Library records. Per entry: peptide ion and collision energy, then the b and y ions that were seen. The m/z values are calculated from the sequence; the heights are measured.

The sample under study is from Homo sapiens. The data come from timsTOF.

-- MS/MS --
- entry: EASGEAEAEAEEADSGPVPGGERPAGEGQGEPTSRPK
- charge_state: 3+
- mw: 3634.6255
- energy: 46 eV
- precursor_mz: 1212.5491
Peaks
x = 474.183; relInt = 1000; id = b5+
x = 1281.613; relInt = 778; id = y26++
x = 953.972; relInt = 748; id = y19++
x = 345.140; relInt = 717; id = b4+
x = 874.342; relInt = 444; id = b9+
x = 674.263; relInt = 283; id = b7+
x = 1124.059; relInt = 111; id = y23++

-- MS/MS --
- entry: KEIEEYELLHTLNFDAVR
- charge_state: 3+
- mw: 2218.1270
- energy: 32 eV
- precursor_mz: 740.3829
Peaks
x = 806.914; relInt = 1000; id = b13++
x = 860.439; relInt = 866; id = y14++
x = 1046.023; relInt = 841; id = y17++
x = 649.864; relInt = 587; id = y11++
x = 536.780; relInt = 552; id = y9++
x = 593.322; relInt = 522; id = y10++
x = 981.502; relInt = 518; id = y16++
x = 721.363; relInt = 502; id = y6+
x = 935.495; relInt = 433; id = y8+
x = 693.351; relInt = 413; id = b11++
x = 924.960; relInt = 413; id = y15++
x = 714.386; relInt = 318; id = y12++
x = 834.447; relInt = 274; id = y7+
x = 937.962; relInt = 209; id = b15++
x = 880.449; relInt = 169; id = b14++
x = 1072.553; relInt = 159; id = y9+

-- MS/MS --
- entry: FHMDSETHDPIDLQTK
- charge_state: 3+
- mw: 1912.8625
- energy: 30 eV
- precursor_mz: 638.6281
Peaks
x = 814.467; relInt = 1000; id = y7+
x = 713.291; relInt = 488; id = b12++
x = 815.375; relInt = 416; id = y14++
x = 929.494; relInt = 404; id = y8+
x = 550.709; relInt = 396; id = b9++
x = 489.303; relInt = 321; id = y4+
x = 584.304; relInt = 277; id = y10++
x = 285.135; relInt = 271; id = b2+
x = 416.175; relInt = 250; id = b3+
x = 599.235; relInt = 245; id = b10++
x = 493.195; relInt = 230; id = b8++
x = 604.330; relInt = 228; id = y5+
x = 648.825; relInt = 226; id = y11++
x = 769.833; relInt = 203; id = b13++
x = 848.324; relInt = 195; id = b7+
x = 1066.553; relInt = 173; id = y9+
x = 717.414; relInt = 171; id = y6+
x = 531.202; relInt = 165; id = b4+
x = 749.855; relInt = 159; id = y13++
x = 883.904; relInt = 154; id = y15++
x = 692.341; relInt = 144; id = y12++
x = 747.277; relInt = 127; id = b6+
x = 533.780; relInt = 120; id = y9++
x = 1100.410; relInt = 120; id = b9+
x = 985.383; relInt = 112; id = b8+
x = 248.160; relInt = 106; id = y2+
x = 376.219; relInt = 101; id = y3+
x = 618.234; relInt = 99; id = b5+
x = 833.862; relInt = 95; id = b14++
x = 359.211; relInt = 91; id = y6++
x = 407.737; relInt = 82; id = y7++

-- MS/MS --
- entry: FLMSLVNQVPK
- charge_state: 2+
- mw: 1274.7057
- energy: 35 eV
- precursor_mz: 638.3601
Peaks
x = 797.488; relInt = 1000; id = y7+
x = 684.404; relInt = 810; id = y6+
x = 585.336; relInt = 773; id = y5+
x = 261.160; relInt = 757; id = b2+
x = 1015.560; relInt = 553; id = y9+
x = 244.166; relInt = 403; id = y2+
x = 884.520; relInt = 359; id = y8+
x = 343.234; relInt = 319; id = y3+
x = 479.232; relInt = 213; id = b4+
x = 471.293; relInt = 160; id = y4+
x = 592.316; relInt = 160; id = b5+
x = 1128.645; relInt = 160; id = y10+
x = 805.428; relInt = 146; id = b7+
x = 392.200; relInt = 134; id = b3+
x = 691.385; relInt = 116; id = b6+
x = 1032.555; relInt = 53; id = b9+
x = 933.486; relInt = 25; id = b8+

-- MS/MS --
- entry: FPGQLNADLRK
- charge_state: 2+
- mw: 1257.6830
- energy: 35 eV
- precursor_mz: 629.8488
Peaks
x = 716.405; relInt = 1000; id = y6+
x = 829.489; relInt = 638; id = y7+
x = 416.298; relInt = 488; id = y3+
x = 957.548; relInt = 402; id = y8+
x = 543.293; relInt = 374; id = b5+
x = 531.325; relInt = 281; id = y4+
x = 843.400; relInt = 276; id = b8+
x = 657.336; relInt = 256; id = b6+
x = 430.208; relInt = 240; id = b4+
x = 728.373; relInt = 207; id = b7+
x = 1112.585; relInt = 207; id = b10+
x = 1111.622; relInt = 191; id = y10+
x = 1014.569; relInt = 183; id = y9+
x = 602.362; relInt = 154; id = y5+

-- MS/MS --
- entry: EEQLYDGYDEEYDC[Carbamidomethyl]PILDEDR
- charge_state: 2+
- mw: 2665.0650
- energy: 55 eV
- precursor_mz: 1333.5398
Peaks
x = 647.299; relInt = 1000; id = y5+
x = 419.188; relInt = 921; id = y3+
x = 835.347; relInt = 716; id = b7+
x = 534.215; relInt = 676; id = y4+
x = 857.436; relInt = 627; id = y7+
x = 778.325; relInt = 588; id = b6+
x = 387.151; relInt = 510; id = b3+
x = 500.235; relInt = 451; id = b4+
x = 663.298; relInt = 402; id = b5+
x = 1113.437; relInt = 323; id = b9+
x = 1553.642; relInt = 294; id = y12+
x = 1371.522; relInt = 265; id = b11+
x = 1242.480; relInt = 216; id = b10+

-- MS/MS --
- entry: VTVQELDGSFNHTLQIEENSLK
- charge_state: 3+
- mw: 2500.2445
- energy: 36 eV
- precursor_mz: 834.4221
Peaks
x = 916.445; relInt = 1000; id = y16++
x = 858.931; relInt = 912; id = y15++
x = 830.420; relInt = 903; id = y14++
x = 835.413; relInt = 886; id = b15++
x = 656.349; relInt = 860; id = y11++
x = 1073.584; relInt = 851; id = y9+
x = 842.425; relInt = 816; id = b8+
x = 713.370; relInt = 772; id = y12++
x = 590.314; relInt = 702; id = y5+
x = 771.383; relInt = 675; id = b14++
x = 714.841; relInt = 658; id = b13++
x = 1101.537; relInt = 658; id = y19++
x = 1201.595; relInt = 658; id = y21++
x = 1037.508; relInt = 631; id = y18++
x = 1020.997; relInt = 623; id = b18++
x = 557.293; relInt = 614; id = b5+
x = 972.987; relInt = 474; id = y17++
x = 428.250; relInt = 447; id = b4+
x = 719.357; relInt = 438; id = y6+
x = 785.404; relInt = 438; id = b7+
x = 832.441; relInt = 430; id = y7+
x = 960.500; relInt = 421; id = y8+
x = 1151.072; relInt = 386; id = y20++
x = 670.377; relInt = 114; id = b6+

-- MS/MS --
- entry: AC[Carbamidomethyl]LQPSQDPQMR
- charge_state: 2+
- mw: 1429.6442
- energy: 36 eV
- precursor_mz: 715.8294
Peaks
x = 345.159; relInt = 1000; id = b3+
x = 531.271; relInt = 821; id = y4+
x = 958.441; relInt = 800; id = y8+
x = 473.218; relInt = 648; id = b4+
x = 570.270; relInt = 621; id = b5+
x = 861.388; relInt = 400; id = y7+
x = 646.298; relInt = 365; id = y5+
x = 774.356; relInt = 359; id = y6+
x = 434.218; relInt = 241; id = y3+
x = 1086.500; relInt = 103; id = y9+
x = 1199.584; relInt = 62; id = y10+

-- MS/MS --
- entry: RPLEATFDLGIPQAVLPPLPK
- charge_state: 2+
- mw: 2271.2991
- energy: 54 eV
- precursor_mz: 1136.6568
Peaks
x = 551.355; relInt = 1000; id = y5+
x = 454.302; relInt = 649; id = y4+
x = 664.439; relInt = 474; id = y6+
x = 1213.658; relInt = 453; id = b11+
x = 930.468; relInt = 387; id = b8+
x = 244.166; relInt = 343; id = y2+
x = 1043.552; relInt = 277; id = b9+

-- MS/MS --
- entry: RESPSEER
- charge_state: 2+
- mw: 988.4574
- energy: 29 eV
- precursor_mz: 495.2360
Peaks
x = 617.289; relInt = 1000; id = y5+
x = 520.236; relInt = 832; id = y4+
x = 686.310; relInt = 649; id = b6+
x = 304.162; relInt = 562; id = y2+
x = 704.321; relInt = 555; id = y6+
x = 833.364; relInt = 482; id = y7+
x = 373.183; relInt = 445; id = b3+
x = 815.353; relInt = 277; id = b7+
x = 557.268; relInt = 175; id = b5+

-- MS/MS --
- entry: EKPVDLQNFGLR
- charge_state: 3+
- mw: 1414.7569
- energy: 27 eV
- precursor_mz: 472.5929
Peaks
x = 682.377; relInt = 1000; id = b6+
x = 924.479; relInt = 921; id = b8+
x = 606.336; relInt = 794; id = y5+
x = 579.817; relInt = 667; id = y10++
x = 345.224; relInt = 627; id = y3+
x = 1061.574; relInt = 461; id = y9+
x = 569.293; relInt = 451; id = b5+
x = 492.293; relInt = 88; id = y4+
x = 734.394; relInt = 88; id = y6+

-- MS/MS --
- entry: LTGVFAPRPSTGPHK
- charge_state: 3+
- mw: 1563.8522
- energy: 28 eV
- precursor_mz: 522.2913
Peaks
x = 597.823; relInt = 1000; id = y11++
x = 675.867; relInt = 662; id = y13++
x = 524.288; relInt = 498; id = y10++
x = 539.294; relInt = 488; id = y5+
x = 726.391; relInt = 488; id = y14++
x = 381.224; relInt = 463; id = y3+
x = 647.357; relInt = 274; id = y12++
x = 976.532; relInt = 269; id = y9+
x = 1194.638; relInt = 239; id = y11+
x = 284.172; relInt = 119; id = y2+
x = 438.246; relInt = 119; id = y4+
x = 1047.569; relInt = 45; id = y10+